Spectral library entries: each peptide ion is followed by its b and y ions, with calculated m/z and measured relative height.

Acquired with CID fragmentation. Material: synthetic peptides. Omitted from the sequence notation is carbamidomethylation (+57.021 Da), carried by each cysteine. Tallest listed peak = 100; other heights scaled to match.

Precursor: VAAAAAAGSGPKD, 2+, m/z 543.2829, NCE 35
171.113 12 b2
242.150 17 b3
262.140 2 y2
313.187 24 b4
359.193 15 y3
384.224 51 b5
387.193 2 y9++
416.214 34 y4
422.712 2 y10++
455.261 61 b6
458.230 34 y11++
476.764 76 b12++
493.749 9 y12++
503.246 35 y5
526.298 100 b7
560.267 84 y6
583.320 20 b8
631.305 65 y7
670.352 28 b9
702.342 88 y8
727.373 12 b10
773.379 66 y9
824.426 5 b11
844.416 33 y10
915.453 57 y11
952.521 5 b12
986.490 6 y12

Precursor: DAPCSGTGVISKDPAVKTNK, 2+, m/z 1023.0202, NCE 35
362.203 5 y3
490.298 5 y4
589.367 5 y5
660.404 2 y6
728.840 3 b15++
757.457 100 y7
778.375 3 b16++
801.446 5 y16++
842.422 1 b17++
845.346 7 b9
872.484 14 y8
881.462 3 y17++
892.946 12 b18++
929.988 51 y18++
949.967 20 b19++
958.430 41 b10
965.507 86 y19++
1000.579 10 y9
1045.462 3 b11
1087.611 21 y10
1173.557 15 b12
1200.695 15 y11
1288.584 90 b13
1299.763 2 y12
1356.785 7 y13
1456.674 4 b15
1457.832 3 y14
1514.854 3 y15
1555.742 10 b16
1601.886 2 y16
1683.837 7 b17
1761.916 1 y17

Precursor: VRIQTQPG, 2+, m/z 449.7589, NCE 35
173.092 52 y2
256.177 2 b2
301.151 1 y3
363.716 6 b6++
402.198 2 y4
412.243 2 b7++
497.319 5 b4
598.367 4 b5
643.341 3 y6
726.426 100 b6

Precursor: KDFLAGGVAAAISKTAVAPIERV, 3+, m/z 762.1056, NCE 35
244.129 5 b2
274.187 2 y2
307.187 2 y5++
391.198 3 b3
403.230 2 y3
427.758 3 y8++
430.237 1 b9++
465.756 2 b10++
478.282 1 y9++
501.274 4 b11++
504.282 9 b4
516.314 2 y4
542.330 10 y10++
557.816 3 b12++
575.319 13 b5
585.846 8 y11++
601.332 4 b13++
613.367 77 y5
632.340 6 b6
642.388 6 y12++
665.380 5 b14++
677.906 3 y13++
684.404 81 y6
689.362 7 b7
713.425 7 y14++
715.904 27 b15++
748.943 3 y15++
751.422 4 b16++
783.472 65 y7
788.430 15 b8
798.478 4 y16++
800.956 34 b17++
826.988 19 y17++
836.475 36 b18++
854.509 53 y8
855.499 94 y18++
859.467 11 b9
885.001 4 b19++
891.018 48 y19++
930.504 17 b10
941.543 3 b20++
947.560 16 y20++
955.557 100 y9
1001.541 29 b11
1006.065 3 b21++
1021.094 60 y21++
1078.607 53 y22++
1083.652 15 y10
1114.625 46 b12
1170.684 19 y11
1201.658 23 b13
1283.768 4 y12
1329.753 7 b14
1354.805 2 y13
1425.842 2 y14
1496.880 1 y15

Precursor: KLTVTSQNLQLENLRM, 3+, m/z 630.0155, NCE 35
242.186 4 b2
306.159 18 y2
331.668 2 y5++
343.234 4 b3
379.724 2 b7++
388.210 16 y6++
419.243 11 y3
436.745 13 b8++
442.302 13 b4
452.239 13 y7++
493.287 50 b9++
508.781 19 y8++
533.286 34 y4
543.350 15 b5
557.317 54 b10++
565.803 6 y9++
613.859 52 b11++
662.329 69 y5
673.348 10 y11++
678.380 20 b12++
723.872 12 y12++
735.402 13 b13++
758.441 13 b7
773.406 6 y13++
775.413 79 y6
791.944 31 b14++
823.930 3 y14++
869.994 100 b15++
872.484 25 b8
880.472 8 y15++
903.472 52 y7
985.568 17 b9
1016.556 5 y8
1113.626 12 b10
1130.599 2 y9

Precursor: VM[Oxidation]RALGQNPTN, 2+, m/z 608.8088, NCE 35
234.108 2 y2
331.161 43 y3
386.710 2 b7++
403.212 2 b3
443.732 9 b8++
445.204 29 y4
474.249 15 b4
485.757 2 y9++
492.258 14 b9++
542.782 100 b10++
559.275 9 y10++
573.263 15 y5
587.333 33 b5
630.284 22 y6
644.355 5 b6
743.368 12 y7
772.413 49 b7
814.405 5 y8
886.456 77 b8
970.506 8 y9
983.509 1 b9

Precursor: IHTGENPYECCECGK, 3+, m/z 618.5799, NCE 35
204.134 5 y2
251.150 2 b2
327.123 5 y5++
364.165 15 y3
375.182 24 b7++
407.138 26 y6++
456.714 35 b8++
471.659 17 y7++
493.208 16 y4
521.235 81 b9++
538.262 4 b5
601.251 18 b10++
601.717 73 y9++
652.305 60 b6
653.238 41 y5
658.739 5 y10++
681.266 15 b11++
745.787 26 b12++
749.358 5 b7
751.771 1 y12++
802.295 4 y13++
813.269 86 y6
825.803 39 b13++
854.313 19 b14++
912.421 15 b8
942.311 100 y7
1041.464 10 b9
1105.375 4 y8

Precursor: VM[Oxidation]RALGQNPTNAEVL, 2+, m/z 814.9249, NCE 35
403.212 3 b3
431.250 2 y4
474.249 4 b4
545.293 2 y5
587.333 23 b5
599.803 4 b11++
635.322 15 b12++
644.355 5 b6
646.341 1 y6
691.873 32 y13++
699.843 77 b13++
743.393 34 y7
749.378 100 b14++
765.391 1 y14++
772.413 23 b7
857.436 13 y8
886.456 46 b8
983.509 2 b9
985.495 3 y9
1042.516 14 y10
1084.557 9 b10
1155.600 4 y11
1198.600 15 b11
1226.638 2 y12
1269.637 12 b12
1382.739 3 y13
1398.679 3 b13

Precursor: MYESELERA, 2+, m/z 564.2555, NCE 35
246.156 11 y2
375.199 22 y3
488.283 18 y4
498.735 2 y8++
511.186 18 b4
519.732 100 b8++
617.325 22 y5
640.228 10 b5
753.312 11 b6
882.355 9 b7

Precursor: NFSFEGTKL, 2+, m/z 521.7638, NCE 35
260.197 9 y2
262.119 30 b2
347.692 1 y6++
349.151 4 b3
361.245 2 y3
391.208 20 y7++
418.266 8 y4
456.217 31 b8++
464.742 10 y8++
496.219 3 b4
547.309 7 y5
625.262 6 b5
682.283 2 b6
694.377 18 y6
781.409 100 y7
783.331 17 b7
911.426 16 b8
928.477 2 y8

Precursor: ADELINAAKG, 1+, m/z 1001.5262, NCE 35
316.114 2 b3
346.208 6 y4
429.198 10 b4
460.251 28 y5
542.282 8 b5
573.336 10 y6
656.325 17 b6
686.420 26 y7
727.362 63 b7
798.399 100 b8
815.462 87 y8
926.494 12 b9
930.489 3 y9